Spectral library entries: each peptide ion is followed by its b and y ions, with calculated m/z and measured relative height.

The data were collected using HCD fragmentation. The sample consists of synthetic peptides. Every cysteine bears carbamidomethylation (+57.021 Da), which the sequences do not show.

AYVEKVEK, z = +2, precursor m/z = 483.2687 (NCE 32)
Masse 147.113 Int. 12 y1+
Masse 235.108 Int. 45 b2+
Masse 276.155 Int. 10 y2+
Masse 334.176 Int. 3 b3+
Masse 366.219 Int. 15 y6++
Masse 375.224 Int. 16 y3+
Masse 447.750 Int. 27 y7++
Masse 503.319 Int. 19 y4+
Masse 632.361 Int. 51 y5+
Masse 690.382 Int. 4 b6+
Masse 731.430 Int. 100 y6+
Masse 819.425 Int. 4 b7+
Masse 894.493 Int. 9 y7+

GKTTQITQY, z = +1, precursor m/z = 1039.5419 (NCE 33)
Masse 186.124 Int. 31 b2+
Masse 287.171 Int. 25 b3+
Masse 388.219 Int. 17 b4+
Masse 411.187 Int. 16 y3+
Masse 516.278 Int. 75 b5+
Masse 629.362 Int. 100 b6+
Masse 730.409 Int. 32 b7+
Masse 858.468 Int. 30 b8+

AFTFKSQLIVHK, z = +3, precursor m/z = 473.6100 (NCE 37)
Masse 147.113 Int. 29 y1+
Masse 192.124 Int. 19 y3++
Masse 219.113 Int. 35 b2+
Masse 284.172 Int. 100 y2+
Masse 320.160 Int. 7 b3+
Masse 383.240 Int. 49 y3+
Masse 412.753 Int. 4 y7++
Masse 476.801 Int. 24 y8++
Masse 496.324 Int. 26 y4+
Masse 550.335 Int. 11 y9++
Masse 600.859 Int. 8 y10++
Masse 609.408 Int. 16 y5+
Masse 674.393 Int. 1 y11++
Masse 682.356 Int. 1 b6+
Masse 737.467 Int. 7 y6+
Masse 810.414 Int. 2 b7+
Masse 824.499 Int. 65 y7+
Masse 952.594 Int. 21 y8+
Masse 1099.662 Int. 1 y9+

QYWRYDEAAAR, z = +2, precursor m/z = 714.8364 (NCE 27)
Masse 175.119 Int. 43 y1+
Masse 246.156 Int. 4 y2+
Masse 292.129 Int. 9 b2+
Masse 317.193 Int. 7 y3+
Masse 388.230 Int. 54 y4+
Masse 517.273 Int. 100 y5+
Masse 556.743 Int. 10 b8++
Masse 569.275 Int. 11 y9++
Masse 592.262 Int. 6 b9++
Masse 632.300 Int. 19 y6+
Masse 634.310 Int. 12 b4+
Masse 795.363 Int. 28 y7+
Masse 797.373 Int. 4 b5+
Masse 912.400 Int. 74 b6+
Masse 1041.443 Int. 28 b7+
Masse 1112.480 Int. 8 b8+
Masse 1183.517 Int. 17 b9+
Masse 1254.554 Int. 30 b10+

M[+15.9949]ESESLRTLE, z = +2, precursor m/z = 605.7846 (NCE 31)
Masse 148.060 Int. 33 y1+
Masse 261.145 Int. 7 y2+
Masse 277.085 Int. 57 b2+
Masse 362.192 Int. 2 y3+
Masse 364.117 Int. 15 b3+
Masse 425.192 Int. 4 b7++
Masse 475.716 Int. 20 b8++
Masse 493.160 Int. 4 b4+
Masse 518.293 Int. 25 y4+
Masse 532.267 Int. 6 y9++
Masse 580.192 Int. 2 b5+
Masse 631.377 Int. 16 y5+
Masse 718.409 Int. 48 y6+
Masse 847.452 Int. 39 y7+
Masse 849.377 Int. 5 b7+
Masse 934.484 Int. 100 y8+
Masse 950.425 Int. 7 b8+
Masse 1063.527 Int. 20 y9+

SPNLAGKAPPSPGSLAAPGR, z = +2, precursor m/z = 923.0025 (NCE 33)
Masse 175.119 Int. 1 y1+
Masse 185.092 Int. 3 b2+
Masse 299.135 Int. 7 b3+
Masse 329.193 Int. 8 y3+
Masse 400.230 Int. 3 y4+
Masse 412.219 Int. 13 b4+
Masse 471.267 Int. 2 y5+
Masse 483.256 Int. 12 b5+
Masse 540.278 Int. 5 b6+
Masse 553.801 Int. 11 y12++
Masse 653.367 Int. 2 y14++
Masse 668.373 Int. 10 b7+
Masse 681.878 Int. 2 y15++
Masse 739.410 Int. 34 b8+
Masse 825.458 Int. 7 y9+
Masse 830.960 Int. 1 y18++
Masse 836.462 Int. 2 b9+
Masse 912.490 Int. 3 y10+
Masse 1009.543 Int. 9 y11+
Masse 1106.595 Int. 100 y12+
Masse 1177.632 Int. 30 y13+
Masse 1305.727 Int. 4 y14+
Masse 1362.749 Int. 12 y15+
Masse 1433.786 Int. 6 y16+
Masse 1516.812 Int. 1 b17+

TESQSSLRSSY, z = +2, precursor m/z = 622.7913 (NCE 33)
Masse 182.081 Int. 10 y1+
Masse 231.098 Int. 53 b2+
Masse 269.113 Int. 4 y2+
Masse 318.130 Int. 7 b3+
Masse 356.145 Int. 1 y3+
Masse 445.222 Int. 1 b8++
Masse 507.746 Int. 2 y9++
Masse 512.246 Int. 11 y4+
Masse 532.254 Int. 1 b10++
Masse 533.220 Int. 1 b5+
Masse 625.330 Int. 12 y5+
Masse 712.362 Int. 30 y6+
Masse 799.394 Int. 85 y7+
Masse 889.437 Int. 4 b8+
Masse 927.453 Int. 23 y8+
Masse 976.469 Int. 1 b9+
Masse 1014.485 Int. 100 y9+
Masse 1063.501 Int. 2 b10+
Masse 1143.528 Int. 3 y10+